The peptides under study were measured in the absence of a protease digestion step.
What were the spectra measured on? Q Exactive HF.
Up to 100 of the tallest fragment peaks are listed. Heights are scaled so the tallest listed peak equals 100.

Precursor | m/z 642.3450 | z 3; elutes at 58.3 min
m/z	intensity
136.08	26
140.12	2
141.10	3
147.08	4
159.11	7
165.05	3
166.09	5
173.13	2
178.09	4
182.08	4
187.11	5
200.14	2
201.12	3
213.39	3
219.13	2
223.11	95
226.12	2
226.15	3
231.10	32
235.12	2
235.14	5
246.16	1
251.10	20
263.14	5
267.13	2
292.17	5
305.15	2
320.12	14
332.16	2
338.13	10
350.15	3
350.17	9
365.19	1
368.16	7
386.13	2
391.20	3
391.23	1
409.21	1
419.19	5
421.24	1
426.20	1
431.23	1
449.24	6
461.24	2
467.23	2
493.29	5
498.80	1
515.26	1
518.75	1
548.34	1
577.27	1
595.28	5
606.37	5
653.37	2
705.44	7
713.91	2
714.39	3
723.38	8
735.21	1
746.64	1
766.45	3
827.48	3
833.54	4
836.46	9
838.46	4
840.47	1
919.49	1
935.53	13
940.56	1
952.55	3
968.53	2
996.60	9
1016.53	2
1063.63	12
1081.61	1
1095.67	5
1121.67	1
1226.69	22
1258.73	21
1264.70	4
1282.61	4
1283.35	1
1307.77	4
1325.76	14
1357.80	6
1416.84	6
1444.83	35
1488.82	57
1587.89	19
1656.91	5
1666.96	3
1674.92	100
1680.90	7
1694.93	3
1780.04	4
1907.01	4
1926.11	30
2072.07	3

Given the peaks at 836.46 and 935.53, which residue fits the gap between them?
A difference of 99.07 is observed; it matches valine (V), residue mass 99.07.

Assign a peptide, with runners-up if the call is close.
  SYSVYVYKVLKQVHPD (99%)

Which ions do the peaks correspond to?
imm. Y: 136.08
int(SV-CO): 159.11
int(SV): 187.11
a2: 223.11
y2: 231.10
int(HP): 235.12
int(VY-CO): 235.14
b2: 251.10
int(VY): 263.14
int(YK): 292.17
b3-H2O: 320.12
int(YSV-H2O): 332.16
b3: 338.13
y3-H2O: 350.15
int(YSV): 350.17
int(QVH): 365.19
y3: 368.16
int(VYK): 391.23
b4-H2O: 419.19
int(YVY): 426.20
int(SVYV): 449.24
y4: 467.23
int(KQVH): 493.29
y5-H2O: 577.27
y5: 595.28
y6: 723.38
y7: 836.46
y15++: 919.49
y8: 935.53
y9: 1063.63
y10: 1226.69
y11: 1325.76
y12: 1488.82
y13: 1587.89
y14-H2O: 1656.91
y14: 1674.92
b14: 1694.93

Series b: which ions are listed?
b2, b3 and b14.